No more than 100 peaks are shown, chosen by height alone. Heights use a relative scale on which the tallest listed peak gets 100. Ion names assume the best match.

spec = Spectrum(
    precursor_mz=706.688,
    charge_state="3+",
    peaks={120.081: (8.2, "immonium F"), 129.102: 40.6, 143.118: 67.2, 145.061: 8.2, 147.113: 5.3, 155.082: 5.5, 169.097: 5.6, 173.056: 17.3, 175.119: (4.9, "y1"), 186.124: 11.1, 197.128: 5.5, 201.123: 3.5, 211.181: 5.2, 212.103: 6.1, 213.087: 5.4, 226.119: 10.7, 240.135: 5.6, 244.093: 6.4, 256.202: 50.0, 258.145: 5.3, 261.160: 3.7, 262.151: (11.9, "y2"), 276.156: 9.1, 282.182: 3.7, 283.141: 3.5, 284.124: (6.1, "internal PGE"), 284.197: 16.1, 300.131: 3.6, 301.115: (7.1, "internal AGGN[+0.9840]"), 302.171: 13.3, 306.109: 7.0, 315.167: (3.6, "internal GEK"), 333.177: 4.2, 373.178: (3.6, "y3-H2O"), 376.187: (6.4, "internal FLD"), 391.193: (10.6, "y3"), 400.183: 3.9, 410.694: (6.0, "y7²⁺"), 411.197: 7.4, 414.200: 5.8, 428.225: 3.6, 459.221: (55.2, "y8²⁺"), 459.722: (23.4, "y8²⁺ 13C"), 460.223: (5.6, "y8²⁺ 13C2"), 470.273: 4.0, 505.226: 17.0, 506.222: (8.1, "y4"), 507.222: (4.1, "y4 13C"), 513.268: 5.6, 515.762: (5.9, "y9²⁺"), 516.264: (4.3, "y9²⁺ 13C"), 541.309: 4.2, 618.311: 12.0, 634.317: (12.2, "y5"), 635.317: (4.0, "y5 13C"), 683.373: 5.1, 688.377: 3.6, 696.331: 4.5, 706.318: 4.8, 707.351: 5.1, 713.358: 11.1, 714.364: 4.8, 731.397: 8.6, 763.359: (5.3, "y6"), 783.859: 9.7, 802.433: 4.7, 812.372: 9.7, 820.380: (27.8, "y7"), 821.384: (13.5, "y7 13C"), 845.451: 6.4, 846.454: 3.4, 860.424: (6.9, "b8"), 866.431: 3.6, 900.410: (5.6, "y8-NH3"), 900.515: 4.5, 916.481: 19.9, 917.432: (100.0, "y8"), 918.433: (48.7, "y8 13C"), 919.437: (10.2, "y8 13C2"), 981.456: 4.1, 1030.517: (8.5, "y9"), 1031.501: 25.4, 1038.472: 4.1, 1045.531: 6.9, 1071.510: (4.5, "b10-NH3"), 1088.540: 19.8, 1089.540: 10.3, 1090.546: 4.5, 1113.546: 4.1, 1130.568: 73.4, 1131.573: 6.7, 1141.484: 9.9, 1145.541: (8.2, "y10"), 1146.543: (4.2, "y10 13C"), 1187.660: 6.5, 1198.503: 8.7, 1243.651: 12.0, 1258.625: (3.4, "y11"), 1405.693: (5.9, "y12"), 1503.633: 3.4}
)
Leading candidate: [+42.0106]-EAGGN[+0.9840]KIFLDIPGEKDESR
Confidence: 90%
Chemical formula: C91H144N24O34; Share of listed intensity explained: 39%; Measured neutral mass: 2117.042 Da

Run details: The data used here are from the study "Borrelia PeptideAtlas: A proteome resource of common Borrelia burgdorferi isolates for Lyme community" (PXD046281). Sample from Borreliella burgdorferi. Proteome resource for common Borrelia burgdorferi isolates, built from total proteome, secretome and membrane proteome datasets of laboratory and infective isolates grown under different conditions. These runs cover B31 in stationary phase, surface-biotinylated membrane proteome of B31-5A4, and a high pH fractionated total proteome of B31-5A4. Cultured spirochetes; membrane proteins enriched by surface biotinylation, total proteome fractionated by high pH reversed-phase chromatography; tryptic digests analysed by LC-MS/MS (Q Exactive and other instruments).